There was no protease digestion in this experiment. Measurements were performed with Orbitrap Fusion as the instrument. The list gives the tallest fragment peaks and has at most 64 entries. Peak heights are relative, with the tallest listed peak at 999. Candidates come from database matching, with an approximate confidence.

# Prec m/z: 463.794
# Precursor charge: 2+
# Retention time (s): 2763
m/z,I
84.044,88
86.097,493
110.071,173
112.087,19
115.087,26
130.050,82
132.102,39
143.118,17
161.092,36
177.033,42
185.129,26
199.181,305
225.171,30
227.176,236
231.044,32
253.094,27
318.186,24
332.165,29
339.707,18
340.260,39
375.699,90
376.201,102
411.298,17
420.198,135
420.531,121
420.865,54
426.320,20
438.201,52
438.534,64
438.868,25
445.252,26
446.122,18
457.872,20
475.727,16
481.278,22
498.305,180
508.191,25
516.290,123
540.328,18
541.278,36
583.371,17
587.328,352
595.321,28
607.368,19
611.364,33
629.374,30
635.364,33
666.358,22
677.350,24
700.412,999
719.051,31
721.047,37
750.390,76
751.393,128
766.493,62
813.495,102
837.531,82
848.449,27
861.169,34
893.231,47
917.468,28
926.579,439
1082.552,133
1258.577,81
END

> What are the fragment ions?
Imm-L/I at 86.097, Imm-R-17 at 112.087, y2 at 161.092, internal-LA at 185.129, a2 at 199.181, b2 at 227.176, b3 at 340.260, b4 at 411.298, y5 at 445.252, y6 at 516.290, y7 at 587.328, y8 at 700.412, b8 at 766.493, y9 at 813.495, b9 at 837.531, p at 926.579

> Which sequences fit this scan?
LLLAARGAAA
Confidence in the match: 99%
Lower-ranked matches: n/a